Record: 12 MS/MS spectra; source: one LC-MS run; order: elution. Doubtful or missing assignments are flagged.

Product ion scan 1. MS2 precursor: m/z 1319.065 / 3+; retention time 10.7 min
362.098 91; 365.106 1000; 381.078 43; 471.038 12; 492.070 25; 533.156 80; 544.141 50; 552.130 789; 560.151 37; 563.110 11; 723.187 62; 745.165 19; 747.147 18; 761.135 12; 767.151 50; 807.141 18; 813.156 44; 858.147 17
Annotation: nothing assigned
Candidates, best first: unassigned

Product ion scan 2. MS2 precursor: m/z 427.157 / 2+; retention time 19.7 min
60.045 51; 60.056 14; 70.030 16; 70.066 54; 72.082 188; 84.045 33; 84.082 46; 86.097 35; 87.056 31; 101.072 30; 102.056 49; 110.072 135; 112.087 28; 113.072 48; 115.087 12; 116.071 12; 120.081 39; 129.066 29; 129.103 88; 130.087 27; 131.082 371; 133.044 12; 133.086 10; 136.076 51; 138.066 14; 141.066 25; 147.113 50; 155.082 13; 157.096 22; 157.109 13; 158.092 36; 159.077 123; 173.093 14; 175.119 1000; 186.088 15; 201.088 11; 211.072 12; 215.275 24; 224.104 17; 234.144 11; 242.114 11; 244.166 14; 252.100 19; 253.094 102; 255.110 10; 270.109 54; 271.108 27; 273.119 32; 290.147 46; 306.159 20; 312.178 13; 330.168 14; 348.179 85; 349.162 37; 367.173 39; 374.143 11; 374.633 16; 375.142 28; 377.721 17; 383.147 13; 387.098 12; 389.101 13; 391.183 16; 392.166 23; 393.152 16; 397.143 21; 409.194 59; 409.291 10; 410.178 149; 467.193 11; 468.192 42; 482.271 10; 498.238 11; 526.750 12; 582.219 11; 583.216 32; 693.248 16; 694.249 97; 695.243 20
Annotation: nothing assigned
Candidates, best first: unknown

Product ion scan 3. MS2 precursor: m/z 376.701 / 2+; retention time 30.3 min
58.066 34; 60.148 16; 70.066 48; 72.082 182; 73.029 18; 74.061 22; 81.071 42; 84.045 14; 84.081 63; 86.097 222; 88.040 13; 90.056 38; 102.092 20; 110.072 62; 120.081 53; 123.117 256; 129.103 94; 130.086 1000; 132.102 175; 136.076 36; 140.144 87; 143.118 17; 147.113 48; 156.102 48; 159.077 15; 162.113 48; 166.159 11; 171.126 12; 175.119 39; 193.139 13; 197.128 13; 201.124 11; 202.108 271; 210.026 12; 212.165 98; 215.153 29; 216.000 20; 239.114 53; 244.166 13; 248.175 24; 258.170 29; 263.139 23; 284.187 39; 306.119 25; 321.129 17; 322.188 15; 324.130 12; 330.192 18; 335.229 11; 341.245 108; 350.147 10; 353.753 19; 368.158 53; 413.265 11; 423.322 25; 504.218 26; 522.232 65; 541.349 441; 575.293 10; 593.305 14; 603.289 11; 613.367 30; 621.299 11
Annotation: nothing assigned
Candidates, best first: not identified

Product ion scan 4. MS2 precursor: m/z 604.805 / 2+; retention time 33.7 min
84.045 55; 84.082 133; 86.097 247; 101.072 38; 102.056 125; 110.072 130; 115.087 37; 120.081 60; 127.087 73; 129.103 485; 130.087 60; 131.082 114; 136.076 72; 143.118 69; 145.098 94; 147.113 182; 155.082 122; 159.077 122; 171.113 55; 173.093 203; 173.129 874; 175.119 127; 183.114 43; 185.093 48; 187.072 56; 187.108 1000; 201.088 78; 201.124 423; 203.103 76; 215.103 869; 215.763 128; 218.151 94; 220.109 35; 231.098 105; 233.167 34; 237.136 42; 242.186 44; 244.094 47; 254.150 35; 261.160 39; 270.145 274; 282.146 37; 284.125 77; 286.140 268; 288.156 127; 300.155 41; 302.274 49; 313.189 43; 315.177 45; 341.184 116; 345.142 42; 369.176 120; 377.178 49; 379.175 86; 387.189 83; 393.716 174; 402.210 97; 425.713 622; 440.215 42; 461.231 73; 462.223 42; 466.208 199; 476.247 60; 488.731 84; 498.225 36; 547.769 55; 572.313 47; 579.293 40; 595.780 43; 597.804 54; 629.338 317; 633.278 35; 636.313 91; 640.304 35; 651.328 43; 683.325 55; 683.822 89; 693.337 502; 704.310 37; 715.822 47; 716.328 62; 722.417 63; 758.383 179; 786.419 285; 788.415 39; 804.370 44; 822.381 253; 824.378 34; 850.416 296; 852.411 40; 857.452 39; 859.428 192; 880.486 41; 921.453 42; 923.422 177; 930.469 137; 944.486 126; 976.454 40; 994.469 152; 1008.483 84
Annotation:
mz,ion
147.113,y1 +K
218.151,y2 +A
850.416,y7
425.713,y7^2
921.453,y8 +A
461.231,y8^2
1008.483,y9 +S
201.124,b2 +SL
288.156,b3 +S
129.103,y1-H2O
130.087,y1-NH3
786.419,y7-CH4SO
393.716,y7-CH4SO^2
857.452,y8-CH4SO
944.486,y9-CH4SO
183.114,b2-H2O
270.145,b3-H2O
341.184,b4-H2O
173.129,a2
313.189,int(QIA)
633.278,int(PM(+15.99)M(+15.99)QI)
704.310,int(PM(+15.99)M(+15.99)QIA)
84.045,imm(Q-NH3)
84.082,imm(K-NH3)
86.097,imm(L/I)
101.072,imm(Q)
Candidates, best first:
  SLSAPM(+15.99)M(+15.99)QIAK | about even
Another precursor seems to contribute: DVATEGGLSGM(+15.99)R, charge 2, m/z 604.78; its peaks: y1 175.119, b2 215.103, b3 286.140, y3 379.175, b4 387.189, y4 466.208, y5 579.293, y6 636.313, y7 693.337, y8 822.381, y9 923.422, y10 994.469

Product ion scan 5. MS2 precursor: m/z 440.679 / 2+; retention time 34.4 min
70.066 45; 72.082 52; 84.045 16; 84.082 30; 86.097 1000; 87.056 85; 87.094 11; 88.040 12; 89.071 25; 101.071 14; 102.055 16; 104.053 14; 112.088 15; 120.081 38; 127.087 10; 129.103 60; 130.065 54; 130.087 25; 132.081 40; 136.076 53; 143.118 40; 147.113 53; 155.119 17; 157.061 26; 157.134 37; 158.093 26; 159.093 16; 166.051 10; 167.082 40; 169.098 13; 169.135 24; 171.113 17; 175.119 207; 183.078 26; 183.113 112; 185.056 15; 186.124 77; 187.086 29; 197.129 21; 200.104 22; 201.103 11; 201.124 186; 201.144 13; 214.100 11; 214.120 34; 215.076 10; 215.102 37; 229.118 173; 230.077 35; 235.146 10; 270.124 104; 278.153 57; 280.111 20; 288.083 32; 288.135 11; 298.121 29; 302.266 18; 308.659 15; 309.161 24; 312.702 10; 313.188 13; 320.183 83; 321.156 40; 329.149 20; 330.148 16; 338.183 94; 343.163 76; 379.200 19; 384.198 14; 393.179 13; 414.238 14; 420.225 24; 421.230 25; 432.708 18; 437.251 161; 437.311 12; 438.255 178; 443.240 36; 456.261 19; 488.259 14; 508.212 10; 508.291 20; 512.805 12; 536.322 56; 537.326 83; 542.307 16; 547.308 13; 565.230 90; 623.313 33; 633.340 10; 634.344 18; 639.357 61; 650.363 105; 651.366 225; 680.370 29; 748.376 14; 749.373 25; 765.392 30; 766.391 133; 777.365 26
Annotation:
mz,ion
147.113,y1 +K
278.153,y2 +M
393.179,y3 +D
508.212,y4 +D
565.230,y5 +G
129.103,y1-H2O
130.087,y1-NH3
298.121,b2-H2O
102.055,a1
288.135,a2
84.045,imm(E-H2O)
84.082,imm(K-NH3)
88.040,imm(D)
104.053,imm(M)
159.093,imm(W)
Candidates, best first:
  EWGDDMK | highly likely
Organism: Ectocarpus siliculosus
Another precursor seems to contribute: LDNVVYR, charge 2, m/z 439.74; its peaks: y1 175.119, b2 229.118, y2 338.183, b3 343.163, y3 437.251, y4 536.322, y5 650.363, y6 765.392

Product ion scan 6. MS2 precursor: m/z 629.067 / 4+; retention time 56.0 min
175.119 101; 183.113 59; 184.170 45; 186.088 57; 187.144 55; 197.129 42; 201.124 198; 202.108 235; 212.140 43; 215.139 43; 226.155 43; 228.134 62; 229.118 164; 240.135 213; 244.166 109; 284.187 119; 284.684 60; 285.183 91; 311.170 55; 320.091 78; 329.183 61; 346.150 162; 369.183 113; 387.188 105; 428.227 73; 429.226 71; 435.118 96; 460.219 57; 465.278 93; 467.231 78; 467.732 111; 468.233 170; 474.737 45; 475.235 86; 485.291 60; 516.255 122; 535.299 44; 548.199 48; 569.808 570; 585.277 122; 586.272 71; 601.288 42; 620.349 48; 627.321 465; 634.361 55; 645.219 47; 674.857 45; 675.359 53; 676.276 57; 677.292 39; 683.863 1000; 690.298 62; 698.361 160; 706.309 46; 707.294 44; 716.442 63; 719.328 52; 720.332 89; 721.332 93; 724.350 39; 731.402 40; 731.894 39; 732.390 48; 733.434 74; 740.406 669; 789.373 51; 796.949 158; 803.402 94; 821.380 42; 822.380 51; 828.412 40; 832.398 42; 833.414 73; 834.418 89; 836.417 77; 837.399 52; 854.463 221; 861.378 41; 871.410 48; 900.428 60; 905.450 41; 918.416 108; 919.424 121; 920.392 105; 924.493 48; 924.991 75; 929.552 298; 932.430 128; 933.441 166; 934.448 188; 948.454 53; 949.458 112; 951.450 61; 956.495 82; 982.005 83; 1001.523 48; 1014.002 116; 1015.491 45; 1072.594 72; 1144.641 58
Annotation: nothing assigned
Candidates, best first: unknown

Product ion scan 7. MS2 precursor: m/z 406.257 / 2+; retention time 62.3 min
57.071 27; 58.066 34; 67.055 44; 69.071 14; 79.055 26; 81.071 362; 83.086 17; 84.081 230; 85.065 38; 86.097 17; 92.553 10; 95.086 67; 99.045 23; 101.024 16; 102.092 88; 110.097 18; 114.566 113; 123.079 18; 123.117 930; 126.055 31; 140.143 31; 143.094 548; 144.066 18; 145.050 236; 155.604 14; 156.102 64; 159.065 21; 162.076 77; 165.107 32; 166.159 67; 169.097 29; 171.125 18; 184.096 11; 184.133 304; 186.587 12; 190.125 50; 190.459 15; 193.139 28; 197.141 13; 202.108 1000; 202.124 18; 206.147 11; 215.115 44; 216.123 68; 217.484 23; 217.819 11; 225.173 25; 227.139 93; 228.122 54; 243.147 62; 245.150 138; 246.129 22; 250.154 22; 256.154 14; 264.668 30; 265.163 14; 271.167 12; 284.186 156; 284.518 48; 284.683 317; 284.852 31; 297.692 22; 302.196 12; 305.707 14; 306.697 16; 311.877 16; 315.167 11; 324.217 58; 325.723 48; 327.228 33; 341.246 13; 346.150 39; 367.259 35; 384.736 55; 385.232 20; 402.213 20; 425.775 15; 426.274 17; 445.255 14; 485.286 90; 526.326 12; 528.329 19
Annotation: nothing assigned
Candidates, best first: no reliable match

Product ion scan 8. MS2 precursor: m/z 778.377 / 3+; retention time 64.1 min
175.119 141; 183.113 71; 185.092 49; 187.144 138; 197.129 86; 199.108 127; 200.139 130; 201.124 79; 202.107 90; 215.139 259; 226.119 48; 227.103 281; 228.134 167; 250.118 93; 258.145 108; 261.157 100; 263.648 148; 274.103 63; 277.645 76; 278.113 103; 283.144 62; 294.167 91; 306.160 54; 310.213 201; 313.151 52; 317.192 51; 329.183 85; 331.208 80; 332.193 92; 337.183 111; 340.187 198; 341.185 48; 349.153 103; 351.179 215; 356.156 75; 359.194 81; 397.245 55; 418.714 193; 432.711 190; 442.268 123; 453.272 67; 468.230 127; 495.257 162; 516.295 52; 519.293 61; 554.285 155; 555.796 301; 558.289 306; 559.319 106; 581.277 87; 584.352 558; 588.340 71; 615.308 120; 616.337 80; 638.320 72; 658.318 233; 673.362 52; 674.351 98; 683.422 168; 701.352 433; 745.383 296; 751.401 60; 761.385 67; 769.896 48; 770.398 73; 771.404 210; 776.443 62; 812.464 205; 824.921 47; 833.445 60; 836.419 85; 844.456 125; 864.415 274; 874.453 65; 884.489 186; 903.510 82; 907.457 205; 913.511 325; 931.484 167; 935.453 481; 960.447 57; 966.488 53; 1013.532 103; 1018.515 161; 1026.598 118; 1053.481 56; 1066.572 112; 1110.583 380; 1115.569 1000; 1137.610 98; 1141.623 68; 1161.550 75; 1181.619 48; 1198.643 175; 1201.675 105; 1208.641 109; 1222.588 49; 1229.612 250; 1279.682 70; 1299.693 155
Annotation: nothing assigned
Candidates, best first: unknown
Some peaks fit a peptide that may have been co-isolated: LTINPSSVADVEGVR, charge 2, m/z 778.92; its peaks: y1 175.119, b2 215.139, y3 331.208, b4 442.268, y5 559.319, y6 674.351, y7 745.383, y8 844.456, y9 931.484, y10 1018.515, y11 1115.569, y12 1229.612

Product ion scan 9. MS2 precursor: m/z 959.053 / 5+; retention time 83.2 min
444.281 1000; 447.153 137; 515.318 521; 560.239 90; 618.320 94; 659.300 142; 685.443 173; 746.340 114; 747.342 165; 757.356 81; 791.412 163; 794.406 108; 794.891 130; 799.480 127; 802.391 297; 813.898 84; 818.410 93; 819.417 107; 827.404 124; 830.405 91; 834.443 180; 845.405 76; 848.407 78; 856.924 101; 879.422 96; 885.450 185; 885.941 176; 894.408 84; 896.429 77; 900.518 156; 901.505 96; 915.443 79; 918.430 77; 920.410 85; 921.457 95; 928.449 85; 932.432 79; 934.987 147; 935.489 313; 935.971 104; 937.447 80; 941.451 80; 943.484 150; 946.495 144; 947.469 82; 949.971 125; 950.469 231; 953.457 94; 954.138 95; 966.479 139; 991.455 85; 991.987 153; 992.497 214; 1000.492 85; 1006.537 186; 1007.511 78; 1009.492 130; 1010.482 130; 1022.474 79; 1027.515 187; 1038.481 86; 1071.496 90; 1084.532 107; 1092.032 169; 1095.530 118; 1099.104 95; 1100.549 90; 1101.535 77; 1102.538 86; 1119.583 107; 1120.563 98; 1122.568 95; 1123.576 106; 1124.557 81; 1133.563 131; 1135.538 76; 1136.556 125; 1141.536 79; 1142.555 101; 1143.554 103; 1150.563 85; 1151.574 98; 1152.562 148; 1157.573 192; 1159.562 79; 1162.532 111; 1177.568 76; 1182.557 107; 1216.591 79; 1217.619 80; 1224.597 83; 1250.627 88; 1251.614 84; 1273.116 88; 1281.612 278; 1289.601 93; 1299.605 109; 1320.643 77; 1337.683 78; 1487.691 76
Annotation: nothing assigned
Candidates, best first: unknown

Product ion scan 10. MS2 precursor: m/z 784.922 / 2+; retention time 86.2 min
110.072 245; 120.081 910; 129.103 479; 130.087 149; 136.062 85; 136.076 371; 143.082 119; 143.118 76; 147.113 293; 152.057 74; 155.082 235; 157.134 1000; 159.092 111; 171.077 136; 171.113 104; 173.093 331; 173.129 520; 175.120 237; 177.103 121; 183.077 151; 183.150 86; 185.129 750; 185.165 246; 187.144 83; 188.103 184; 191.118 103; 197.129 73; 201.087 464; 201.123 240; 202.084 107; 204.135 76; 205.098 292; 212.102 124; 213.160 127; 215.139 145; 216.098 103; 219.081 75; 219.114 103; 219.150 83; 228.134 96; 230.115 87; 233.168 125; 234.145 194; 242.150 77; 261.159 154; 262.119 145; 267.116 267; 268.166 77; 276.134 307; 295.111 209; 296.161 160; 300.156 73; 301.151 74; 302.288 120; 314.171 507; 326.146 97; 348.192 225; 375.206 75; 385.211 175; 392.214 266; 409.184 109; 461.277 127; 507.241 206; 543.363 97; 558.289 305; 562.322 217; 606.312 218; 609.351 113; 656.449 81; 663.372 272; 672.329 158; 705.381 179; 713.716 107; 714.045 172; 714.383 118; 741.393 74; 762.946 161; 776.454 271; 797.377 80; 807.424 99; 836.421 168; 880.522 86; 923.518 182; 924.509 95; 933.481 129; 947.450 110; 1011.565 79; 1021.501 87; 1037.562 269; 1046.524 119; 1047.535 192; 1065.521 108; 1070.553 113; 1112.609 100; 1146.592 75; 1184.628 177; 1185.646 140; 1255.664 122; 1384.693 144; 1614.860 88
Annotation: nothing assigned
Candidates, best first: not identified
Some peaks fit a peptide that may have been co-isolated: EALM(+15.99)TTVHAM(+15.99)TATQMVVDGTSK, charge 3, m/z 785.37; its peaks: y1 147.113, b2 201.087, y2 234.145, b3 314.171, y4 392.214, y5 507.241, y6 606.312, y7 705.381, y8 836.421, y10 1065.521

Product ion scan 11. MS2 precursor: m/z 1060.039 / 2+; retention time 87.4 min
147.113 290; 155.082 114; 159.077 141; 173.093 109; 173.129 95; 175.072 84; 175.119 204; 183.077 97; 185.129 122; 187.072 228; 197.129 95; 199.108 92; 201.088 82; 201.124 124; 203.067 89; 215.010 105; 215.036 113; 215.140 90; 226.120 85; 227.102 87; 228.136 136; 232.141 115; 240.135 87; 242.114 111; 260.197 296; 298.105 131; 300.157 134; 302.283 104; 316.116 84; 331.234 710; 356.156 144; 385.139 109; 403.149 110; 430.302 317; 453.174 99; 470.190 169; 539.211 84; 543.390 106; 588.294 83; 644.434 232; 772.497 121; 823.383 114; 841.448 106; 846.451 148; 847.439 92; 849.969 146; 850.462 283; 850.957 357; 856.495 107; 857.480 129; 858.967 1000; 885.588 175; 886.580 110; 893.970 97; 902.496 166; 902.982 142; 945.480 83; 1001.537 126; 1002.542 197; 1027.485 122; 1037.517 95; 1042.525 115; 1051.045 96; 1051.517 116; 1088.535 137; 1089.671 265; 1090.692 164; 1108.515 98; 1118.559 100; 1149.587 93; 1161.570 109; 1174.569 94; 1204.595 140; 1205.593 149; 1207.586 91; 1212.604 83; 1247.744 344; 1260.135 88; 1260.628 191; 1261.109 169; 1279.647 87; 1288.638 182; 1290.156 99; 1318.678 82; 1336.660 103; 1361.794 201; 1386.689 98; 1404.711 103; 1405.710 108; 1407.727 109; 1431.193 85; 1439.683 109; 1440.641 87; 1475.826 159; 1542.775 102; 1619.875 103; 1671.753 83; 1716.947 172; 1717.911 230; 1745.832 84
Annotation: nothing assigned
Candidates, best first: unidentified

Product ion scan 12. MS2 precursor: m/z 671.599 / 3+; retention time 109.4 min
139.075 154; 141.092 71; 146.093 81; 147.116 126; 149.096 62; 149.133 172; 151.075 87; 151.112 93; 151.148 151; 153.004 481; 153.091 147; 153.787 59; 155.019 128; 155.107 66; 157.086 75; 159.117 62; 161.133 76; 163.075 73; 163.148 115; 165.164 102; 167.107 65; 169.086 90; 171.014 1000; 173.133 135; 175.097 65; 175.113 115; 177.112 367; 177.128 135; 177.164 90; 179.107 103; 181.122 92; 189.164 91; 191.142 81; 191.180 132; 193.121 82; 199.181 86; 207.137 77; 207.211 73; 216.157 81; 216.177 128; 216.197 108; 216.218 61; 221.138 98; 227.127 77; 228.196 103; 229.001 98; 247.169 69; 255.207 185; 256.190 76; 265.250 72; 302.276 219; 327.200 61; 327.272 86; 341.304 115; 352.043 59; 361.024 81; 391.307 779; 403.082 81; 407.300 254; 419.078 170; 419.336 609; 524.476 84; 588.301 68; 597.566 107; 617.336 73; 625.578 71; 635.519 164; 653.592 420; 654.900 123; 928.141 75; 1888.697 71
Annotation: nothing assigned
Candidates, best first: no confident match

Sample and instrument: The origin of the sample is Ectocarpus siliculosus. Conditions of this sample: strain: Ec32; material: histones from isolated nuclei; extract: acid-extracted histones, SDS-PAGE gel band, protease digest. The digestion used trypsin. Instrument: Q Exactive HF-X (fragmentation by HCD).